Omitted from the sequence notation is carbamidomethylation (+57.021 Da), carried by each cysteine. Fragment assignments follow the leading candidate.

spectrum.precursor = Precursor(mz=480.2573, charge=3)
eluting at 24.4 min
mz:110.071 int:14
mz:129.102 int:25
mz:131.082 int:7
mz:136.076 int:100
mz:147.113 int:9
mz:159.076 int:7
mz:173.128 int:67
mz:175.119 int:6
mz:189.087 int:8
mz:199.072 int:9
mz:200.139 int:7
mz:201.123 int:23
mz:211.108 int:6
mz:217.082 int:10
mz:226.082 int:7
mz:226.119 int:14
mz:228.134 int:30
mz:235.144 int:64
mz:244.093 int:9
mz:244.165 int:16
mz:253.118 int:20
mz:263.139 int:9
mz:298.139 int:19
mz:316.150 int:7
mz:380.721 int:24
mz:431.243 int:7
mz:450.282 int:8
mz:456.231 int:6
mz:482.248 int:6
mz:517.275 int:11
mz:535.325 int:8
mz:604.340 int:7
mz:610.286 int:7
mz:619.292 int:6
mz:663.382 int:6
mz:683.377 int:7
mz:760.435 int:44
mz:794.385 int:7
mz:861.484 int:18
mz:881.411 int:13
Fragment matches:
ion	m/z
y1-H2O	129.102
imm. Y	136.076
y1	147.113
int. TV-CO	173.128
int. DT-CO	189.087
int. DT-H2O	199.072
int. TV	201.123
int. DT	217.082
int. PQ	226.119
a2	235.144
y2	244.165
b2	263.139
int. VDT-H2O	298.139
int. VDT	316.150
y6++	380.721
y7++	431.243
int. PQYK	517.275
y4	535.325
y5	663.382
y6	760.435
y7	861.484
Candidate: YVDTVTPQYKPK, probability 99%
Molecular formula: C67H103N15O20 | Precursor mass error: -0.2 ppm | Explained intensity: 73% | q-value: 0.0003 | Residues the ladder does not order: Y1-V2, D3-V5, Y9-K10

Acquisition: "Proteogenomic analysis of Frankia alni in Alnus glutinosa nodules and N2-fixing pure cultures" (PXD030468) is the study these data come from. Sample conditions: organism: Frankia alni; strain: ACN14a. Protein cleavage by trypsin. The instrument used was Q Exactive HF.